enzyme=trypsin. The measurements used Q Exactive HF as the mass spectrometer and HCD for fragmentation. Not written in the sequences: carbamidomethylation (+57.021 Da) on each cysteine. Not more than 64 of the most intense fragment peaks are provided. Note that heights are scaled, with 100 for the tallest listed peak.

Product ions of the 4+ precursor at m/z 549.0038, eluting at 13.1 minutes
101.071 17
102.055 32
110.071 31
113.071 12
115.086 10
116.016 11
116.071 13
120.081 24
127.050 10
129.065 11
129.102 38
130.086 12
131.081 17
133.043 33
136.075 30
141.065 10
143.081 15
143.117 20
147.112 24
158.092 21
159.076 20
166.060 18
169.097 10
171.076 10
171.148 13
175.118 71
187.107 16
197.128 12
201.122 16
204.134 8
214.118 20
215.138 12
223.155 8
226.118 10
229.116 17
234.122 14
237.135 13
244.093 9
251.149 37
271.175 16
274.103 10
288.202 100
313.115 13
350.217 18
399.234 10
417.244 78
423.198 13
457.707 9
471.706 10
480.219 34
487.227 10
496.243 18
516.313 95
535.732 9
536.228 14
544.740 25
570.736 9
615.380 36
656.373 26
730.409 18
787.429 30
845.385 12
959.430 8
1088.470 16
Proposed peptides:
1. LHVHDENNECGTGDVVEIR [99%]
PTMs: only the fixed ones | Explained intensity: 65% | Backbone bonds with an ion: 12 of 18 | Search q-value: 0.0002
Ion assignments: 175.118: y1+, 288.202: y2+, 417.244: y3+, 516.313: y4+, 615.380: y5+, 730.409: y6+, 787.429: y7+, 251.149: b2+, 350.217: b3+, 845.385: b7+, 423.198: b7++, 959.430: b8+, 480.219: b8++, 1088.470: b9+, 544.740: b9++, 158.092: y1-NH3+, 271.175: y2-NH3+, 399.234: y3-H2O+, 471.706: b8-NH3++, 535.732: b9-H2O++, 536.228: b9-NH3++, 223.155: a2+, 131.081: internal-GT-CO, 141.065: internal-GT-H2O, 159.076: internal-GT, 201.122: internal-VE-CO, 229.116: internal-VE, 237.135: internal-HV, 244.093: internal-EN, 274.103: internal-TGD, 102.055: E immonium, 110.071: H immonium, 133.043: C(cam) immonium